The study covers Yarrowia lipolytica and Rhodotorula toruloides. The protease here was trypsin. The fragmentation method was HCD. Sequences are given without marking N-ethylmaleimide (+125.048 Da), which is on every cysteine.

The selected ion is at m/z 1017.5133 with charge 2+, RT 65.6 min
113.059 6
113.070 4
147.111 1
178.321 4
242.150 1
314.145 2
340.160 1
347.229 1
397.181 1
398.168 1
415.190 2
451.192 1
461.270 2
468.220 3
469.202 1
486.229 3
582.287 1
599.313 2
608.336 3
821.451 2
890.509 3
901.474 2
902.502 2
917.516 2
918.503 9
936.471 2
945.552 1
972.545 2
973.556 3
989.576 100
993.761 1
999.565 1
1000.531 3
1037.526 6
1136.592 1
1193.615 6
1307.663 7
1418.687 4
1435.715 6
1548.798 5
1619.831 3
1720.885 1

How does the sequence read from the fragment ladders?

Taking the precursor at m/z 1017.5133 with its charge of 2+, we get a neutral mass of 2033.012 Da.

Take water plus a proton (19.018) as the start and read the y series from the C-terminus:
y1 147.111: +128.093 = K
y3 347.229: +200.118 = tentatively L/I + S, or T + V, order unknown
y4 461.270: +114.041 = N
y5 608.336: +147.066 = F
y7 821.451: +213.115 = tentatively G + R, or N + V, order unknown
y8 936.471: +115.020 = D
y9 1037.526: +101.055 = T
y10 1136.592: +99.066 = V
y11 1193.615: +57.023 = G
y12 1307.663: +114.048 = N
y13 1435.715: +128.052 = Q
y14 1548.798: +113.083 = L/I
y15 1619.831: +71.033 = A
y16 1720.885: +101.054 = T
The gap from the last y ion to the whole peptide (MH+) is 313.13, which corresponds to residues left unassigned

b ions, from the N-terminus, starting at a proton (1.007):
b 314.145: +313.138 = residues left unassigned
b 415.190: +101.045 = T
b 486.229: +71.039 = A
b 599.313: +113.084 = L/I

Sequence with mass gaps: <313.138>TALQNGVTD<213.115>FN<200.118>K. Read L as L or I.

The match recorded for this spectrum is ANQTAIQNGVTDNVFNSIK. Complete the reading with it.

313.138 Da is ANQ, whose residues add up to 313.139.
213.115 Da is NV, whose residues add up to 213.111.
200.118 Da is SI, whose residues add up to 200.116.
Peptide mass: 2033.018 Da (calculated).

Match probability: 99%
Marked peaks: y1 at 147.111; b3 at 314.145; y3 at 347.229; b4-H2O at 397.181; b4-NH3 at 398.168; b4 at 415.190; y4 at 461.270; b5-H2O at 468.220; b5-NH3 at 469.202; b5 at 486.229; b6-NH3 at 582.287; b6 at 599.313; y5 at 608.336; y7 at 821.451; y8 at 936.471; y9 at 1037.526; y10 at 1136.592; y11 at 1193.615; y12 at 1307.663; y13-NH3 at 1418.687; y13 at 1435.715; y14 at 1548.798; y15 at 1619.831; y16 at 1720.885